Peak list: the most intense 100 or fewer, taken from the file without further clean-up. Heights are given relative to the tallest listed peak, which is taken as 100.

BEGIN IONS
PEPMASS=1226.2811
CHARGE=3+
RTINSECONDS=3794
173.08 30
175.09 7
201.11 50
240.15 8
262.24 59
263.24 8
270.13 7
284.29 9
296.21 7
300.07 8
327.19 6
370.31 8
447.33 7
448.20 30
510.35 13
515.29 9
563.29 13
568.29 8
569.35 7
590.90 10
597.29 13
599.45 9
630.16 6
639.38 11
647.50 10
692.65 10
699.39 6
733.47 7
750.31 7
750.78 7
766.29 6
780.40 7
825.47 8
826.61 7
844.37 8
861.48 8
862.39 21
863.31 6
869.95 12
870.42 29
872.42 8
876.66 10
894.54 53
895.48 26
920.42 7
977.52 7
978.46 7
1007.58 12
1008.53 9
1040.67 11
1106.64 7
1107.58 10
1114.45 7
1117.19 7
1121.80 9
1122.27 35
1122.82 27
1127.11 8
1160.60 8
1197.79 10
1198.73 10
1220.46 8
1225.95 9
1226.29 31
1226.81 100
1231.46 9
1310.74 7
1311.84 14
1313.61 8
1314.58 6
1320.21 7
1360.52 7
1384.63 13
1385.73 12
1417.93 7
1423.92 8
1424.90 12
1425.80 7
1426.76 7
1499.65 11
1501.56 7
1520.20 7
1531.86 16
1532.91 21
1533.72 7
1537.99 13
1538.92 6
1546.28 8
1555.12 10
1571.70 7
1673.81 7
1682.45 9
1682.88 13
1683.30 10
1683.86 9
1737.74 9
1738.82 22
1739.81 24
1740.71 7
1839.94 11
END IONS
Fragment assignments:
mz,ion
173.08,a2
201.11,b2
284.29,y2
296.21,b3-H2O
448.20,y8²⁺
510.35,y4
597.29,y5
699.39,b7
780.40,y7-NH3
894.54,y8
1007.58,y9
1008.53,y9 13C
1106.64,y10
1117.19,y20²⁺
1122.27,b20²⁺
1220.46,precursor-H2O³⁺
1531.86,y14
1682.45,y30²⁺
1738.82,y31²⁺
Sequence: SLLPNSSQDELMEVEKSEQ[Deamidated]PLSQVLPSLSPEHK
How sure: 0.65
Runners-up: SLLPNSSQDELMEVEKSEQPLSQ[Deamidated]VLPSLSPEHK, 0.15

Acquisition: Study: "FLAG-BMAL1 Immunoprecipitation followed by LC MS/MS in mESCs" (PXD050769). The sample was taken from Mus musculus. The sample: strain: embryonic stem cells; material: nuclear extract; genotype: FLAG-BMAL1 expressing; treatment: anti-FLAG immunoprecipitation; extract: anti-FLAG pull-down, on-bead tryptic digest. Proteolysis: trypsin. Note that the data were acquired on LTQ Orbitrap with HCD fragmentation. Fragment tolerance: 0.5 m/z.